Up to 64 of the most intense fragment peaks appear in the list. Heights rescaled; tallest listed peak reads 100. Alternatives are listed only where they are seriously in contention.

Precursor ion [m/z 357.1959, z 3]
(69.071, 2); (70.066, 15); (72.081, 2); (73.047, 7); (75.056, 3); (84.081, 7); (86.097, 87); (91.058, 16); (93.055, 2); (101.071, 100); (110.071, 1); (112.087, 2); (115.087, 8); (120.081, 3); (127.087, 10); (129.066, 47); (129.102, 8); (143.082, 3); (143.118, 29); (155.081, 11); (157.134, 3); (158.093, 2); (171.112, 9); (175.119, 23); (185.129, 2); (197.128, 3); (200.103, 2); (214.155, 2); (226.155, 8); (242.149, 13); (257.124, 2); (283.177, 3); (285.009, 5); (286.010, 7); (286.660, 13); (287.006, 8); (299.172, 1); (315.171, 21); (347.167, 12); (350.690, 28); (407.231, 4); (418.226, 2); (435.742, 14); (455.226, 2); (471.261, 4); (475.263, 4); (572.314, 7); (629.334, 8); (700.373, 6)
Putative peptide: GAAGIAGPKGDR
Reliability: firm
Modified residues: none | Calculated monoisotopic mass: 1068.5676 Da | Precursor error: -1.6 ppm | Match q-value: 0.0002 | From protein: Collagen alpha-1(II) chain (COL2A1, P02458) | Residues: 756-767 | Species: Homo sapiens | Precursor neutral mass: 1068.566 Da | Stretches of unproven order: G1-A2, G10-D11
Fragment assignments:
(69.071, 2) (?); (70.066, 15) (P immonium); (72.081, 2) (?); (73.047, 7) (?); (75.056, 3) (?); (84.081, 7) (K-NH3 immonium); (86.097, 87) (L/I immonium); (91.058, 16) (?); (93.055, 2) (?); (101.071, 100) (a2); (110.071, 1) (?); (112.087, 2) (R-NH3 immonium); (115.087, 8) (internal AA-CO); (120.081, 3) (?); (127.087, 10) (internal GP-CO); (129.066, 47) (b2); (129.102, 8) (?); (143.082, 3) (internal AA); (143.118, 29) (internal GI-CO); (155.081, 11) (internal GP); (157.134, 3) (internal IA-CO); (158.093, 2) (y1-NH3); (171.112, 9) (internal GI); (175.119, 23) (y1); (185.129, 2) (internal IA); (197.128, 3) (?); (200.103, 2) (b3); (214.155, 2) (?); (226.155, 8) (internal PK); (242.149, 13) (internal AGI); (257.124, 2) (b4); (283.177, 3) (internal GPK); (285.009, 5) (?); (286.010, 7) (?); (286.660, 13) (y5^2); (287.006, 8) (?); (299.172, 1) (internal GIAG); (315.171, 21) (y6^2); (347.167, 12) (y3); (350.690, 28) (y7^2); (407.231, 4) (y8^2); (418.226, 2) (?); (435.742, 14) (y9^2); (455.226, 2) (?); (471.261, 4) (y10^2); (475.263, 4) (y4); (572.314, 7) (y5); (629.334, 8) (y6); (700.373, 6) (y7)

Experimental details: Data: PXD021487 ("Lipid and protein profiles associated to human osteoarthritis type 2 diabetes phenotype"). The sample was obtained from Homo sapiens. Cartilage proteins digested with trypsin; peptides trapped and separated on a PepMap C18 nano column (180 min acetonitrile gradient), Q Exactive positive mode DDA top-10; label-free quantification in Proteome Discoverer 2.2. Sample conditions: material: cartilage tissue; clinical group: osteoarthritis; extract: tryptic peptide digest. The peptides come from proteins digested with trypsin. The instrument in this experiment was Q Exactive; ions were fragmented by HCD.